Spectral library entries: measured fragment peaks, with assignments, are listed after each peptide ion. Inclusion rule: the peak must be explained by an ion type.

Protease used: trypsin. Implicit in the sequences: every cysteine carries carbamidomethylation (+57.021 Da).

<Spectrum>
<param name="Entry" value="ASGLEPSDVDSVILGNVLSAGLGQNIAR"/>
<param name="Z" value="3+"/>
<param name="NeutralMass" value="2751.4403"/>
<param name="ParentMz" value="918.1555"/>
<mass_to_charge>198.087 246.157 285.156 300.121 301.188 329.182 359.240 384.226 387.189 398.242 399.190 430.231 440.213 458.225 473.283 514.214 601.342 641.331 658.364 754.422 771.450 828.470 899.510 969.511 986.537 1081.609 1099.624 1157.532 1252.611 1369.767 1383.708</mass_to_charge>
<rel_int>5 16 13 4 18 13 3 4 6 5 5 14 6 44 19 15 14 4 84 4 25 100 41 4 88 4 78 23 4 19 10</rel_int>
<assignment>"b3-H2O" "y2" "internal LGN" "internal PSD" "a4" "b4" "y3" "internal LGNV" "internal SGLE" "internal ILGN" "internal PSDV" "a5" "b5-H2O" "b5" "y4" "internal PSDVD" "y5" "y6-NH3" "y6" "y7-NH3" "y7" "y8" "y9" "y10-NH3" "y10" "y11-H2O" "y11" "b12" "b13-H2O" "y14" "b14"</assignment>
</Spectrum>
Estimated probability: 0.99